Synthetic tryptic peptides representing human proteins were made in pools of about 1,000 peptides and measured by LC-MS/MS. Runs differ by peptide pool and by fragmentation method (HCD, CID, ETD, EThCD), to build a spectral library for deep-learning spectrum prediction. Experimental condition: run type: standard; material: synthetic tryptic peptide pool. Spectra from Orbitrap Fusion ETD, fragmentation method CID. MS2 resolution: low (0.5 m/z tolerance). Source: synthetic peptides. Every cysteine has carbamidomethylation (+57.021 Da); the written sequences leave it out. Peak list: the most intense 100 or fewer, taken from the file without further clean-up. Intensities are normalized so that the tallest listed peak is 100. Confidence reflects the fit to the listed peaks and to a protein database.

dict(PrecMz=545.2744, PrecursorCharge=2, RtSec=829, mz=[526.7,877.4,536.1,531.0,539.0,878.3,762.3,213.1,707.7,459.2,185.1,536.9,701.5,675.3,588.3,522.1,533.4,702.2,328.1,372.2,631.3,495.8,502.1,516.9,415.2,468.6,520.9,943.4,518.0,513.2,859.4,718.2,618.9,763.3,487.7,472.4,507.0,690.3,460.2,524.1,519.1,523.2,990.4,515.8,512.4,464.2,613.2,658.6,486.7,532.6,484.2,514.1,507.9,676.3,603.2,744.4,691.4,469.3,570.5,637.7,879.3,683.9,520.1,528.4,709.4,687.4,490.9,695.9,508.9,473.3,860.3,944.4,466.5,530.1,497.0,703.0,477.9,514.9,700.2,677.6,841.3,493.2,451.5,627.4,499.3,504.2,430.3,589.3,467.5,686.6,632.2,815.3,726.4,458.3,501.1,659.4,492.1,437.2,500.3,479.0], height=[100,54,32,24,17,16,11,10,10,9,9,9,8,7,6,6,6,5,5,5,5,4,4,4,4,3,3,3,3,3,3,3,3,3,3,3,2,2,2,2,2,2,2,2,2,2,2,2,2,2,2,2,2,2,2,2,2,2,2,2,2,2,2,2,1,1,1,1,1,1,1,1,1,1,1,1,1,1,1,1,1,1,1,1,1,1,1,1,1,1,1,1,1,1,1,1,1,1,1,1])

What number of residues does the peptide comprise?
Peptide length = 10 residues.

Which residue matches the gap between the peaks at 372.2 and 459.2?
The gap equals 87.0 and corresponds to serine (S), which has a residue mass of 87.0.

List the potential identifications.
VLDSSESPQK
Certainty: 99%

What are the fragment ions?
372.2	y3
459.2	y4
588.3	y5
675.3	y6
762.3	y7
877.4	y8
990.4	y9
495.8	y9++
213.1	b2
328.1	b3
415.2	b4
502.1	b5
631.3	b6
718.2	b7
943.4	b9
859.4	y8-H2O
185.1	a2
690.3	a7
536.1	precursor-H2O++
460.2	y4 isotope
589.3	y5 isotope
632.2	b6 isotope
676.3	y6 isotope
763.3	y7 isotope
878.3	y8 isotope
944.4	b9 isotope

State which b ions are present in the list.
b2, b3, b4, b5, b6, b7 and b9.

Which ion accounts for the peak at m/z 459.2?
Peak at m/z 459.2, assigned y4: the last 4 residues (SPQK), charge 1+.